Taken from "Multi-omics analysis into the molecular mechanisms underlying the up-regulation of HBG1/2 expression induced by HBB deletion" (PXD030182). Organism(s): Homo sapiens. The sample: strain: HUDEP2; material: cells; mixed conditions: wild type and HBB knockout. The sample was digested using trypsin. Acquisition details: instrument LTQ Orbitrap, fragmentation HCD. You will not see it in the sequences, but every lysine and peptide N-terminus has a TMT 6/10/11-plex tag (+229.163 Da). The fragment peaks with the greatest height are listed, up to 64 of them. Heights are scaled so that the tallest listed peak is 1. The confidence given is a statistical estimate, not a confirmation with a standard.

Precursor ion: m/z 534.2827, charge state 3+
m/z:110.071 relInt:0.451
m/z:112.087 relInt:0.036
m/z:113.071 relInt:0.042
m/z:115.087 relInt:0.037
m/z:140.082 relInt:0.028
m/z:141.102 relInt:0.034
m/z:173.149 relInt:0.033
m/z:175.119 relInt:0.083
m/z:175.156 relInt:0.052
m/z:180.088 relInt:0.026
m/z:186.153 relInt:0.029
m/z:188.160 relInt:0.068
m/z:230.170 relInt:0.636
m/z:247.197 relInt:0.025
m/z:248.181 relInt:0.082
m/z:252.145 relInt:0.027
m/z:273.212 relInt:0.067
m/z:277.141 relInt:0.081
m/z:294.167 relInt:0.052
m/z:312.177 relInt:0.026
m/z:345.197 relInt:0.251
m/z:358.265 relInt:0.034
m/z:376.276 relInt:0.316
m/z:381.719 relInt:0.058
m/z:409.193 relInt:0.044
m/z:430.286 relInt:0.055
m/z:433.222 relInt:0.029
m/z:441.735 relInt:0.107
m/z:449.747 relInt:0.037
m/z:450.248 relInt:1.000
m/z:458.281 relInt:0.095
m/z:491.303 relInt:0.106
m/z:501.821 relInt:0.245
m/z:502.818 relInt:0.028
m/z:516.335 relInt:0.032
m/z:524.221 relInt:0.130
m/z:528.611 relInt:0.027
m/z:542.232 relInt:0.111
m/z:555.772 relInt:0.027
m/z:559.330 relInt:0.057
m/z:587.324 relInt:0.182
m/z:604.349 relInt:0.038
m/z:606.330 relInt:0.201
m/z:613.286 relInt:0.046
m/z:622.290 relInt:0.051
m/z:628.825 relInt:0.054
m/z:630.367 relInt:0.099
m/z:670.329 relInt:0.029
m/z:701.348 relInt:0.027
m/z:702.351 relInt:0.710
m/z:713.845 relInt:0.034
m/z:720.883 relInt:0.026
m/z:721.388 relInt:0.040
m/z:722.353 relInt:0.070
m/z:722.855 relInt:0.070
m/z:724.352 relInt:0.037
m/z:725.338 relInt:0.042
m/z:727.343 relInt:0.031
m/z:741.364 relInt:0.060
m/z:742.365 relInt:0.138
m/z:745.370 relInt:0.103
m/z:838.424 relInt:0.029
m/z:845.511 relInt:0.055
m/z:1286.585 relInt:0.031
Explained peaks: 110.071 [immonium H], 112.087 [immonium R-NH3], 230.170 [cleaved tag], 294.167 [int. HR], 345.197 [b1], 358.265 [y1-H2O], 376.276 [y1], 381.719 [y4++], 409.193 [int. DHR], 430.286 [a2], 441.735 [y5-NH3++], 450.248 [y5++], 458.281 [b2], 491.303 [y2], 524.221 [int. DHRD], 528.611 [precursor-NH3+++], 555.772 [b7++], 559.330 [a3], 587.324 [b3], 606.330 [y3], 613.286 [b8++], 628.825 [y8++], 702.351 [b4]
Peptide call: DLEDHRDDK 0.99
Elemental formula: C61[13C]8H111N17[15N]2O24
Mass error: +0.3 ppm
Intensity explained: 68%
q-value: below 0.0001
Order taken from the database: none